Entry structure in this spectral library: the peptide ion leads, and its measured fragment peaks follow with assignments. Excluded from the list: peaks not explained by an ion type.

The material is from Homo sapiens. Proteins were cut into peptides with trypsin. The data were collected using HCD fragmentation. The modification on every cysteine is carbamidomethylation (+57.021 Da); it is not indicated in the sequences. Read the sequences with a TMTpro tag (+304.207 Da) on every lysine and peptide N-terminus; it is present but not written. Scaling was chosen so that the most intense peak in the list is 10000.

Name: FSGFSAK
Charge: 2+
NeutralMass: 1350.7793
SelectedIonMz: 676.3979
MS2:
- mass=451.321;height=10000 y1+
- mass=452.285;height=8770 b1+
- mass=609.390;height=7081 y3+
- mass=900.511;height=7048 y6+
- mass=743.405;height=6546 b4+
- mass=830.437;height=6483 b5+
- mass=305.215;height=6150 cleaved tag
- mass=424.289;height=5170 a1+
- mass=522.358;height=5116 y2+
- mass=901.479;height=4525 b6+
- mass=715.410;height=4006 a4+
- mass=596.339;height=3856 b3+
- mass=539.315;height=3816 b2+
- mass=813.481;height=3777 y5+
- mass=756.456;height=2246 y4+
- mass=120.081;height=1449 immonium F
- mass=883.467;height=1252 b6-H2O+
- mass=812.428;height=1190 b5-H2O+
- mass=873.478;height=1188 a6+
- mass=802.444;height=1116 a5+
- mass=511.322;height=903 a2+
- mass=667.395;height=562 parent-H2O++
- mass=578.328;height=512 b3-H2O+
Confidence: near certain

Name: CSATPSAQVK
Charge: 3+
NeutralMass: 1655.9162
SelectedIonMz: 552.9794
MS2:
- mass=451.321;height=10000 y1+
- mass=724.362;height=8521 b4+
- mass=623.315;height=6582 b3+
- mass=550.389;height=5659 y2+
- mass=167.081;height=2360 internal-PS-H2O
- mass=465.246;height=1986 b1+
- mass=238.118;height=1895 internal-PSA-H2O
- mass=185.092;height=1763 internal-PS
- mass=706.352;height=1725 b4-H2O+
- mass=678.448;height=1506 y3+
- mass=696.368;height=1465 a4+
- mass=384.187;height=1444 internal-PSAQ
- mass=661.422;height=1426 y3-NH3+
- mass=157.097;height=1399 internal-PS-CO
- mass=595.321;height=1399 a3+
- mass=256.129;height=906 internal-PSA
- mass=749.485;height=895 y4+
- mass=305.215;height=886 cleaved tag
- mass=200.103;height=853 internal-AQ
- mass=908.448;height=782 b6+
- mass=836.517;height=772 y5+
- mass=605.305;height=607 b3-H2O+
- mass=534.267;height=597 b2-H2O+
- mass=979.486;height=577 b7+
- mass=890.435;height=470 b6-H2O+
- mass=524.283;height=416 a2+
- mass=660.436;height=409 y3-H2O+
- mass=819.489;height=403 y5-NH3+
- mass=732.456;height=392 y4-NH3+
- mass=159.076;height=389 internal-SA
- mass=287.135;height=373 internal-SAQ
- mass=933.572;height=358 y6+
- mass=951.491;height=300 a7+
- mass=961.473;height=269 b7-H2O+
Confidence: near certain

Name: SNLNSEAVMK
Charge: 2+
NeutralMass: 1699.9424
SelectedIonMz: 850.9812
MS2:
- mass=1020.529;height=10000 b7+
- mass=582.361;height=9001 y2+
- mass=451.321;height=8520 y1+
- mass=1119.596;height=8023 b8+
- mass=949.491;height=8007 b6+
- mass=733.417;height=6177 b4+
- mass=506.290;height=5369 b2+
- mass=752.466;height=5112 y4+
- mass=681.429;height=4533 y3+
- mass=305.215;height=4042 cleaved tag
- mass=619.375;height=3667 b3+
- mass=392.248;height=3626 b1+
- mass=591.380;height=3375 a3+
- mass=968.542;height=3149 y6+
- mass=1250.636;height=2977 b9+
- mass=1082.584;height=2751 y7+
- mass=820.447;height=2601 b5+
- mass=921.498;height=1952 a6+
- mass=842.467;height=1910 parent-NH3++
- mass=881.511;height=1483 y5+
- mass=1091.607;height=1369 a8+
- mass=931.477;height=1270 b6-H2O+
- mass=1195.658;height=1111 y8+
- mass=1309.704;height=1105 y9+
- mass=1003.504;height=1082 b7-NH3+
- mass=992.539;height=1042 a7+
- mass=364.253;height=918 a1+
- mass=705.425;height=905 a4+
- mass=802.440;height=904 b5-H2O+
- mass=792.454;height=888 a5+
- mass=1102.576;height=868 b8-NH3+
- mass=478.297;height=697 a2+
- mass=841.973;height=676 parent-H2O++
- mass=1065.556;height=636 y7-NH3+
- mass=488.280;height=601 b2-H2O+
- mass=1233.607;height=578 b9-NH3+
Confidence: near certain

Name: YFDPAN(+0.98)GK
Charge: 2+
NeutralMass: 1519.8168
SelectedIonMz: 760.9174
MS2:
- mass=730.375;height=10000 b3+
- mass=791.460;height=9634 y5+
- mass=508.343;height=5801 y2+
- mass=468.280;height=3618 b1+
- mass=623.370;height=2566 y3+
- mass=1013.491;height=2024 b6+
- mass=440.285;height=1893 a1+
- mass=305.216;height=1689 cleaved tag
- mass=615.348;height=1335 b2+
- mass=906.486;height=869 y6+
- mass=694.408;height=826 y4+
- mass=451.322;height=770 y1+
- mass=1053.555;height=754 y7+
- mass=898.465;height=724 b5+
- mass=587.353;height=554 a2+
- mass=870.470;height=365 a5+
- mass=284.124;height=245 internal-DPA
- mass=1070.509;height=244 b7+
- mass=136.076;height=228 immonium Y
- mass=827.433;height=200 b4+
- mass=888.477;height=160 y6-H2O+
- mass=751.912;height=123 parent-H2O++
Confidence: near certain